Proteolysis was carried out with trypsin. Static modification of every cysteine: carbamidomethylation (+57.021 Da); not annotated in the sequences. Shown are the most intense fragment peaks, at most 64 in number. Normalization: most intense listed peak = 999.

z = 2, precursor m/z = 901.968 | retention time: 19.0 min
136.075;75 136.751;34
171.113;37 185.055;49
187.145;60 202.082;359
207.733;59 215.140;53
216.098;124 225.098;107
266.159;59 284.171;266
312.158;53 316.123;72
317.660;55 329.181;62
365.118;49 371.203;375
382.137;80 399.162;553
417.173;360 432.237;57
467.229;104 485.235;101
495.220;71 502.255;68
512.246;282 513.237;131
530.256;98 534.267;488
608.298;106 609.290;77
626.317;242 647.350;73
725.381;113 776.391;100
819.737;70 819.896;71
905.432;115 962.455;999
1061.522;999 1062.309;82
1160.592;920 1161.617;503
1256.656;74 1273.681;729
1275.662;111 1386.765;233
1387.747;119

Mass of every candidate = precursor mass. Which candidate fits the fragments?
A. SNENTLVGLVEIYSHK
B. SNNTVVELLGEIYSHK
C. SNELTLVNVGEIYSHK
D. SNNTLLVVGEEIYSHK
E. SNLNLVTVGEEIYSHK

D, sequence SNNTLLVVGEEIYSHK. The b and y ions that match come to 6 for A, 9 for B, 6 for C, 15 for D and 9 for E.

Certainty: secure
Matched peaks:
284.171: y2
371.203: y3
534.267: y4
647.350: y5
776.391: y6
905.432: y7
962.455: y8
1061.522: y9
1160.592: y10
1273.681: y11
1386.765: y12
202.082: b2
316.123: b3
417.173: b4
530.256: b5
266.159: y2-18
1256.656: y11-17
185.055: b2-17
399.162: b4-18
512.246: b5-18
513.237: b5-17
626.317: b6-17
725.381: b7-17
502.255: a5
187.145: internal TL-28
215.140: internal TL
216.098: internal NT
225.098: internal SH
329.181: internal NTL
136.075: imm Y
1387.747: y12 13C